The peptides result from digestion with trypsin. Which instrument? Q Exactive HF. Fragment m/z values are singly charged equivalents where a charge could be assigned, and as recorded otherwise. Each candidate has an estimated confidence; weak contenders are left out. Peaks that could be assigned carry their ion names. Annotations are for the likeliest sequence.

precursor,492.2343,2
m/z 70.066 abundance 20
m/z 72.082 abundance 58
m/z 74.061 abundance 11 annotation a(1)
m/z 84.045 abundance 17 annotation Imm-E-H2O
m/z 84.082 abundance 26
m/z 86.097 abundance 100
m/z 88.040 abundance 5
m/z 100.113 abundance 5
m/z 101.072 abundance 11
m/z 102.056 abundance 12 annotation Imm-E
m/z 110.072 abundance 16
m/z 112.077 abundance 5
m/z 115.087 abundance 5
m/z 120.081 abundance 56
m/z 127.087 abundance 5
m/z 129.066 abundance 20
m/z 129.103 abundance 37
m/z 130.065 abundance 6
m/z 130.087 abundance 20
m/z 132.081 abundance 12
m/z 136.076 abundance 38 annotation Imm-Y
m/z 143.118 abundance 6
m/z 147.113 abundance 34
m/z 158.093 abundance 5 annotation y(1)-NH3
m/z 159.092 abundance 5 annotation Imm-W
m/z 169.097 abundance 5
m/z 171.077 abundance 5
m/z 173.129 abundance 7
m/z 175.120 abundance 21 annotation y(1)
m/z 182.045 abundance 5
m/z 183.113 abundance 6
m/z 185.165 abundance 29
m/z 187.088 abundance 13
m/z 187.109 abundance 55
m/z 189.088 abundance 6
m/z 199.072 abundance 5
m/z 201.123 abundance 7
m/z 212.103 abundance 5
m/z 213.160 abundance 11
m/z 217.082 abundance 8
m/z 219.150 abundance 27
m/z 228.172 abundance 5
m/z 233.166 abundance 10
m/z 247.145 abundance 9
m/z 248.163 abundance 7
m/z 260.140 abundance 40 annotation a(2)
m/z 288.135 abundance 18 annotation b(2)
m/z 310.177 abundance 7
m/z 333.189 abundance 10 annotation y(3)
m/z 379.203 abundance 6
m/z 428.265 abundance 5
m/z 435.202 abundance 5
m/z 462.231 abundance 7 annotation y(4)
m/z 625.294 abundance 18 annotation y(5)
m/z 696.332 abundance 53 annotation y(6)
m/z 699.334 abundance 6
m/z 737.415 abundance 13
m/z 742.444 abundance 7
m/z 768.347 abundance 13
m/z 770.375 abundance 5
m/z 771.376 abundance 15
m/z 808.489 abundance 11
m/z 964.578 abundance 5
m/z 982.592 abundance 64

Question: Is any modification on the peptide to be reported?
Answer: No, none.

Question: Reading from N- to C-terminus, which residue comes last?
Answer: Arginine (R)

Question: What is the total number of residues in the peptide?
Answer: Its length is 8 residues.

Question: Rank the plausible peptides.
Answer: TWAYETGR, probability 99%

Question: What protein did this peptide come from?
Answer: histone deacetylase (SMACR_01503, A0A8S8ZF22), residues 328 to 335.